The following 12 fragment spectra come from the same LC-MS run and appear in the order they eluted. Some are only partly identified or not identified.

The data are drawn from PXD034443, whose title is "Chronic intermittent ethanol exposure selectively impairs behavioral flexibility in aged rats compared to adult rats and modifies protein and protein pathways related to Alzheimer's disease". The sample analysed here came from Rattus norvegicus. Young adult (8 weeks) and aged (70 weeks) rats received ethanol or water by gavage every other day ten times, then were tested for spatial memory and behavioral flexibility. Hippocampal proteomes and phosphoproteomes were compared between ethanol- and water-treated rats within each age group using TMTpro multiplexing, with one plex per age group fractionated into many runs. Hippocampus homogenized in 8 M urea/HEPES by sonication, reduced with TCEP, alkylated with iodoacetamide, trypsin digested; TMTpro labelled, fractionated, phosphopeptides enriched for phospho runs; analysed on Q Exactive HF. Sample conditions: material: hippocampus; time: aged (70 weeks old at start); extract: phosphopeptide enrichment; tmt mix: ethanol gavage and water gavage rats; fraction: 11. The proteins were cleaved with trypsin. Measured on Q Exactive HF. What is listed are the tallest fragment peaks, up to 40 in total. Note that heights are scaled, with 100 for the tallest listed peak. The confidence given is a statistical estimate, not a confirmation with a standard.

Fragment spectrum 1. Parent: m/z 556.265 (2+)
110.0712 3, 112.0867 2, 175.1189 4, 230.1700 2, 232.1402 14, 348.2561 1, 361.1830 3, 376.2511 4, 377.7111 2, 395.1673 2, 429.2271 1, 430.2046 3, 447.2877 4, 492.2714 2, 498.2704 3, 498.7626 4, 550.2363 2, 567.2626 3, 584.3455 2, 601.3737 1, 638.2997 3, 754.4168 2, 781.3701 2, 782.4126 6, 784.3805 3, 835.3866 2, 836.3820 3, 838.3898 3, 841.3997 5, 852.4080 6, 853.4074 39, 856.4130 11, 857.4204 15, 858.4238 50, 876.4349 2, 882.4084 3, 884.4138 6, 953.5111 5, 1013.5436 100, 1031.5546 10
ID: (tmtpro)-AAHS(ph)EGR - probable
Matched intensity: 15%
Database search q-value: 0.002
Protein: T-complex protein 1 subunit beta (Cct2, Q5XIM9)
Identified fragments: 232.1402 y2, 782.4126 b5-H3PO4, 175.1189 y1, 376.2511 b1, 447.2877 b2, 638.2997 y6-H3PO4, 110.0712 immonium H, 567.2626 y5-H3PO4, 430.2046 y4-H3PO4, 361.1830 y3, 112.0867 immonium R-NH3, 584.3455 b3, 348.2561 a1

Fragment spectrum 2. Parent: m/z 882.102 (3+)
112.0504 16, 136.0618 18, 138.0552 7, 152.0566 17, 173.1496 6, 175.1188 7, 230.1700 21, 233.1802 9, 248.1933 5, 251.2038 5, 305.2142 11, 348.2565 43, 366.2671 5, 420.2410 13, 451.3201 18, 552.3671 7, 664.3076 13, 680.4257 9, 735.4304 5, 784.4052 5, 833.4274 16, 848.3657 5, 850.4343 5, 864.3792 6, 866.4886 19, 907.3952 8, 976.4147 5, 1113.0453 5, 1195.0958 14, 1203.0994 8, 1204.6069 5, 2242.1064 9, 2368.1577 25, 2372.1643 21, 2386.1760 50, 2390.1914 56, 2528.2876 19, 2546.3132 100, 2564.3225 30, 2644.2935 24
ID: (tmtpro)-DEDENS(ph)TGNK(tmtpro)GEQTK(tmtpro) - favoured; or (tmtpro)-DEDENST(ph)GNK(tmtpro)GEQTK(tmtpro) - outside chance
Same sequence; the site is what is uncertain.
Identified fragments (best match): 2644.2935 precursor, 866.4886 y5, 451.3201 y1, 420.2410 b1, 664.3076 b3, 305.2142 intact tag, 680.4257 y3, 907.3952 b5, 552.3671 y2, 976.4147 b6-H3PO4, 735.4304 y8 2+

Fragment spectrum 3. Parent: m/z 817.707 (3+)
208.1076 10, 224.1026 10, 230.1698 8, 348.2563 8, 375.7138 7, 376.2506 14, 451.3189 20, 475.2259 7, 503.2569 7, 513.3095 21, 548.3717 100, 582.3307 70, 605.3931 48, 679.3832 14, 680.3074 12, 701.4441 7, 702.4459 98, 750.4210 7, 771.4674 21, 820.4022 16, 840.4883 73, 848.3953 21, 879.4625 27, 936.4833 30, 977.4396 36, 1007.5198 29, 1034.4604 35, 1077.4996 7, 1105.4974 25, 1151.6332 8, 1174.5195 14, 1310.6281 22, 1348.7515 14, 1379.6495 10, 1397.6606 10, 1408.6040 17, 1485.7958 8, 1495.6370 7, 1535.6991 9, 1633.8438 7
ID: (tmtpro)-AHS(ph)PAEGASTDSSS(ph)PGPK(tmtpro) - probable
Matched intensity: 81%
Protein: Folliculin (Flcn, Q76JQ2)
Identified fragments: 548.3717 y2, 702.4459 y4, 582.3307 b3-H3PO4, 605.3931 y3, 977.4396 b6, 1034.4604 b7, 936.4833 b7-H3PO4, 1007.5198 b8-H3PO4, 879.4625 b6-H3PO4, 1105.4974 b8, 1310.6281 b11-H3PO4, 848.3953 b5, 771.4674 y5-H3PO4, 513.3095 b2, 451.3189 y1, 1408.6040 b11, 820.4022 a5, 1174.5195 b9-H2O, 376.2506 b1, 679.3832 b4-H3PO4, 680.3074 b3, 1397.6606 b12-H3PO4, 348.2563 a1, 750.4210 b5-H3PO4, 1495.6370 b12, 375.7138 b5-H3PO4 2+, 1077.4996 a8

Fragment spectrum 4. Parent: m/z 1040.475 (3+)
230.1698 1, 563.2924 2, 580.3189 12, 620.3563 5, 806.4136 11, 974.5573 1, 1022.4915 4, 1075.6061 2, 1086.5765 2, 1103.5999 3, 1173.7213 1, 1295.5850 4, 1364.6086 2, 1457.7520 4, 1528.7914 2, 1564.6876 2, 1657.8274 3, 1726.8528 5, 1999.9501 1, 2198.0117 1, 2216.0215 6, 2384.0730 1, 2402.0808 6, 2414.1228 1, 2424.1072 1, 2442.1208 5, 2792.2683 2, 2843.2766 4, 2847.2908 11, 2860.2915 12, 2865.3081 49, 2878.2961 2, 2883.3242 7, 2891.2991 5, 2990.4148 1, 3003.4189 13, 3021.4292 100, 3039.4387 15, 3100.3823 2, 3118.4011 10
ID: (tmtpro)-SVEPTREPGAEAES(ph)GSESEPEPGPGPR - probable
Matched intensity: 25%
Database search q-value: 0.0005
Protein: Protein unc-119 homolog A (Unc119, Q62885)
Identified fragments: 580.3189 y6, 806.4136 y8, 2402.0808 y24-H3PO4, 2216.0215 b19-H3PO4, 2442.1208 b21-H3PO4, 1726.8528 b14-H3PO4, 620.3563 b3, 1295.5850 y13, 1457.7520 b11, 1022.4915 y10, 1103.5999 b7, 1657.8274 b13, 563.2924 y6-NH3, 1564.6876 y16-H3PO4, 1075.6061 a7, 1528.7914 b12, 1086.5765 b7-NH3, 974.5573 b6, 1999.9501 b17-H3PO4

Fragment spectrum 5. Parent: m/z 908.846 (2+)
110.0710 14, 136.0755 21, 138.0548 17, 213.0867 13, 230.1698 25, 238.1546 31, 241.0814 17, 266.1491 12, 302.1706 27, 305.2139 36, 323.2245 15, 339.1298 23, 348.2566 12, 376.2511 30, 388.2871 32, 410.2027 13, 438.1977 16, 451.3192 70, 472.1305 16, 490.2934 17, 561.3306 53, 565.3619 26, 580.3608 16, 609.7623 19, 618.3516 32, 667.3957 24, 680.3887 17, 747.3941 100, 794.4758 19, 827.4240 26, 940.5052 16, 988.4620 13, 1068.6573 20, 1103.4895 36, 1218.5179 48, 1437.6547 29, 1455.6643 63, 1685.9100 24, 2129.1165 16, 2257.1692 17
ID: (tmtpro)-AGGAGEGS(ph)DDDTS(ph)LT - probable; or (tmtpro)-AGGAGEGS(ph)DDDT(ph)SLT - outside chance; or (tmtpro)-AGGAGEGS(ph)DDDTSLT(ph) - outside chance
Same sequence; the site is what is uncertain.
Matched intensity: 38%
Protein: StAR-related lipid transfer domain containing 10 (Stard10, Q5BJN1)
Identified fragments (best match): 747.3941 b6, 561.3306 b4, 1218.5179 b11-H3PO4, 305.2139 intact tag, 1103.4895 b10-H3PO4, 618.3516 b5, 376.2511 b1, 302.1706 y3-H3PO4, 490.2934 b3, 988.4620 b9-H3PO4, 348.2566 a1

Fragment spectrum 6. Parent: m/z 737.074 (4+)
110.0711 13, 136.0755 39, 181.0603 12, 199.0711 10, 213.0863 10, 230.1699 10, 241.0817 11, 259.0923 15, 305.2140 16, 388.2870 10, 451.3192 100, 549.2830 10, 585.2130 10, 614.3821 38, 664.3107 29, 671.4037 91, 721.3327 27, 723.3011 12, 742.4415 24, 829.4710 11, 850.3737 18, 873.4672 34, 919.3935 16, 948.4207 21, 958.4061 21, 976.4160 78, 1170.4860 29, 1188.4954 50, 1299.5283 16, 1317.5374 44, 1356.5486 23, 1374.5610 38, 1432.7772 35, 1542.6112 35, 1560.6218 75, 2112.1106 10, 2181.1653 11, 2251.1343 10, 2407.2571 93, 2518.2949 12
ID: (tmtpro)-DEDGES(ph)GPDEGADLEESSAGYK(tmtpro) - secure
Matched intensity: 64%
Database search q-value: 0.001
Protein: Histone deacetylase (Hdac5, A0A8I6G4R8)
Identified fragments: 451.3192 y1, 671.4037 y3, 976.4160 b7-H3PO4, 1560.6218 b13-H3PO4, 1188.4954 b9-H3PO4, 1317.5374 b10-H3PO4, 136.0755 immonium Y, 1374.5610 b11-H3PO4, 614.3821 y2, 664.3107 b3, 721.3327 b4, 742.4415 y4, 850.3737 b5, 919.3935 b6-H3PO4, 305.2140 intact tag, 259.0923 internal EE, 829.4710 y5, 241.0817 internal EE-H2O, 549.2830 b2, 585.2130 internal PDEGAD, 213.0863 internal PD

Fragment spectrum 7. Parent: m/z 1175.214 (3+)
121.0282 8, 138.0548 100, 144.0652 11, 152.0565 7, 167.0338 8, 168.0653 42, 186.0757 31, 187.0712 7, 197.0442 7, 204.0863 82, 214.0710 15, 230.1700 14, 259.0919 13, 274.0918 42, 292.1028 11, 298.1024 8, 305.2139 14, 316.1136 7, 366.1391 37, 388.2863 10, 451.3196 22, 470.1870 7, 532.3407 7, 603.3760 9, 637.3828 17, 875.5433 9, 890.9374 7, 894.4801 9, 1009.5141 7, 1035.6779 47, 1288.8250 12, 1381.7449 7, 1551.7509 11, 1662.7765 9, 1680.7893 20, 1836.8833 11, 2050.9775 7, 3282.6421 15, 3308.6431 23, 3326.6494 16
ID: (tmtpro)-NLAK(tmtpro)PGVTS(ph)TSDS(ph)EEDDDQEGEK(tmtpro) - outside chance; or (tmtpro)-NLAK(tmtpro)PGVTS(ph)TS(ph)DSEEDDDQEGEK(tmtpro) - outside chance; or (tmtpro)-NLAK(tmtpro)PGVTSTS(ph)DS(ph)EEDDDQEGEK(tmtpro) - outside chance; or (tmtpro)-NLAK(tmtpro)PGVT(ph)S(ph)TSDSEEDDDQEGEK(tmtpro) - outside chance
Same sequence; the site is what is uncertain.
Identified fragments (best match): 1035.6779 b4, 451.3196 y1, 637.3828 y3, 305.2139 intact tag, 1288.8250 b7, 603.3760 b3, 894.4801 y5, 1009.5141 y6, 532.3407 b2

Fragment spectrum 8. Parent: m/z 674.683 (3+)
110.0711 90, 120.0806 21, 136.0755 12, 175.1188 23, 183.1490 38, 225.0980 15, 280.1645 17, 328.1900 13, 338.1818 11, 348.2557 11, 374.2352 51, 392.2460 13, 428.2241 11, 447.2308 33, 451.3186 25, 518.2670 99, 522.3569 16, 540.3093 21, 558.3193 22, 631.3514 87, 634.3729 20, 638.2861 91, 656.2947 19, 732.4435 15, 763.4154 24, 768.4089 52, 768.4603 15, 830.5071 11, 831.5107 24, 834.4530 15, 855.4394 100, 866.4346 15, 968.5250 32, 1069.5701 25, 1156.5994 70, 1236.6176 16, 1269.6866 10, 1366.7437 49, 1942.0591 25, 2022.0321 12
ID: (tmtpro)-S(ph)PSPISTLSHLAGSAGR - favoured; or (tmtpro)-SPS(ph)PISTLSHLAGSAGR - outside chance
Same sequence; the site is what is uncertain.
Protein: Metabotropic glutamate receptor 5 (Grm5, P31424)
Identified fragments (best match): 855.4394 y9, 518.2670 y6, 638.2861 b3-H2O, 110.0711 immonium H, 631.3514 y7, 1156.5994 y12, 768.4089 y8, 1366.7437 y14, 447.2308 y5, 968.5250 y10, 1069.5701 y11, 175.1188 y1, 558.3193 b3-H3PO4, 656.2947 b3, 1236.6176 b9-H2O, 768.4603 b5-H3PO4, 225.0980 internal SH, 866.4346 b5, 2022.0321 precursor, 428.2241 y9 2+, 338.1818 internal LSH, 1269.6866 y13

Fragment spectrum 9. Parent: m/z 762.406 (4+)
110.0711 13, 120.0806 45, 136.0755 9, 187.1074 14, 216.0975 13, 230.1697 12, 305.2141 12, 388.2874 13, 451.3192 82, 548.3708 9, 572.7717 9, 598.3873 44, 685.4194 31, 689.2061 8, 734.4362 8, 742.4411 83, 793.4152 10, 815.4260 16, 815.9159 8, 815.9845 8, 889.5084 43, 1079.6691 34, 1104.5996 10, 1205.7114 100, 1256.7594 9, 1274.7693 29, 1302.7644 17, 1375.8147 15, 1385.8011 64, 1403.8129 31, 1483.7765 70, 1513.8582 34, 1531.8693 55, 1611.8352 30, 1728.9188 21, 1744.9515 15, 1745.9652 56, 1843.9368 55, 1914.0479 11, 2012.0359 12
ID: (tmtpro)-K(tmtpro)LGGDGS(ph)PTQVDVSQFGSFK(tmtpro) - secure
Matched intensity: 76%
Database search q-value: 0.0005
Protein: Microtubule-associated protein 1B (Map1b, P15205)
Identified fragments: 1205.7114 b7-H3PO4, 742.4411 y4, 451.3192 y1, 1483.7765 b9-H2O, 1745.9652 b12-H3PO4, 1843.9368 b12, 1531.8693 b10-H3PO4, 120.0806 immonium F, 598.3873 y2, 889.5084 y5, 1079.6691 b5, 1403.8129 b9-H3PO4, 685.4194 y3, 1611.8352 b10-H2O, 1728.9188 b11, 1302.7644 b8-H3PO4, 815.4260 b10 2+, 187.1074 internal VS, 216.0975 internal SQ, 305.2141 intact tag, 2012.0359 b14-H2O, 1104.5996 y7

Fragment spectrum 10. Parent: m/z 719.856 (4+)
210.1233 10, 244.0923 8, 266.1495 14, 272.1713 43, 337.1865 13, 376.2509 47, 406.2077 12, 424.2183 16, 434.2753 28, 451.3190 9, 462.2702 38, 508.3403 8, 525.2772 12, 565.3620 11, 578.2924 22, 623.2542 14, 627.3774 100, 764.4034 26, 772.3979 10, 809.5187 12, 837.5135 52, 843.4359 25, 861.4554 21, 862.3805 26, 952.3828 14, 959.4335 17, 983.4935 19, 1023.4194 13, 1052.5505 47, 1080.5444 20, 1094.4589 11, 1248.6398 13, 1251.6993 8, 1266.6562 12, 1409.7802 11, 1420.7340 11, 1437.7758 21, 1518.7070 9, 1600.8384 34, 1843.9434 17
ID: (tmtpro)-APPGPLPPAASPGPPAAS(ph)PPAAPSS(ph)PR - uncertain; or (tmtpro)-APPGPLPPAAS(ph)PGPPAASPPAAPSS(ph)PR - outside chance; or (tmtpro)-APPGPLPPAASPGPPAAS(ph)PPAAPS(ph)SPR - outside chance
Same sequence; the site is what is uncertain.
Protein: Potassium/sodium hyperpolarization-activated cyclic nucleotide-gated channel 2 (Hcn2, Q9JKA9)
Identified fragments (best match): 627.3774 b4, 837.5135 b6, 376.2509 b1, 272.1713 y2, 462.2702 internal PPGPL, 764.4034 y8-H3PO4, 862.3805 y8, 861.4554 y9-H3PO4, 959.4335 y9, 424.2183 internal PPAAS, 266.1495 internal PPA, 623.2542 y5, 337.1865 internal PPAA, 809.5187 a6, 525.2772 y5-H3PO4, 1518.7070 y16-H3PO4

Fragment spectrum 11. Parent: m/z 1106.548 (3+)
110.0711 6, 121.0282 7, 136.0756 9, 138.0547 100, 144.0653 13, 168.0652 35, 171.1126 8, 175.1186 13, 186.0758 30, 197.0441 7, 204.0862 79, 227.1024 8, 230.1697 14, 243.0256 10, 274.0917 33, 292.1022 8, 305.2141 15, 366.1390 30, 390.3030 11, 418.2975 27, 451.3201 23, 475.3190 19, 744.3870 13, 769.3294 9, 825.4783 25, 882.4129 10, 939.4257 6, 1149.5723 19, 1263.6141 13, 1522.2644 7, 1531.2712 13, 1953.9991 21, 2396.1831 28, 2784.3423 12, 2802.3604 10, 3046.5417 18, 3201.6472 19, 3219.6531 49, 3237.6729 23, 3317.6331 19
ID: (tmtpro)-LGPPSS(ph)PSAADK(tmtpro)EENPAVLAESC(cam)FR - uncertain; or (tmtpro)-LGPPS(ph)SPSAADK(tmtpro)EENPAVLAESC(cam)FR - outside chance; or (tmtpro)-LGPPSSPS(ph)AADK(tmtpro)EENPAVLAESC(cam)FR - outside chance
Same sequence; the site is what is uncertain.
Protein: EFR3 homolog A (Efr3a, A0ABK0LXL3)
Identified fragments (best match): 418.2975 b1, 825.4783 b6-H3PO4, 1953.9991 y14, 1149.5723 y10, 3317.6331 precursor, 475.3190 b2, 305.2141 intact tag, 1263.6141 y11, 175.1186 y1, 390.3030 a1, 882.4129 y7, 2802.3604 y24-H3PO4, 769.3294 y6

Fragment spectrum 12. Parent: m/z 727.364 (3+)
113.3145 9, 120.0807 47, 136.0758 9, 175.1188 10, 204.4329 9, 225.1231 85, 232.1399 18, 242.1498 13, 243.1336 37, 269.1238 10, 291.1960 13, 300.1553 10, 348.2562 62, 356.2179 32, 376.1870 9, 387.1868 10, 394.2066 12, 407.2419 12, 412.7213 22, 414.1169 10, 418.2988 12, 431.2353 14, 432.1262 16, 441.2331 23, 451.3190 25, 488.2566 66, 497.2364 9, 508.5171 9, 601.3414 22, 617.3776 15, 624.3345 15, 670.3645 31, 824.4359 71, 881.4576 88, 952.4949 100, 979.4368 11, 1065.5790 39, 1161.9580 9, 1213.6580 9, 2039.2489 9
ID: (ac)-SLLQSALDFLAGPGS(ph)LGGAAGR - secure
Matched intensity: 75%
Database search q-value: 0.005
Protein: Cyclin-G-associated kinase (Gak, P97874)
Identified fragments: 952.4949 y12-H3PO4, 881.4576 y11-H3PO4, 225.1231 b2-H2O, 824.4359 y10-H3PO4, 488.2566 y6, 120.0807 immonium F, 1065.5790 y13-H3PO4, 243.1336 b2, 356.2179 b3, 670.3645 y8-H3PO4, 441.2331 y11-H3PO4 2+, 412.7213 y10-H3PO4 2+, 601.3414 y7, 232.1399 y2, 624.3345 b6-H2O, 431.2353 y5, 242.1498 internal LQ, 979.4368 y11, 175.1188 y1, 300.1553 internal ALD, 387.1868 internal SALD, 376.1870 internal LDF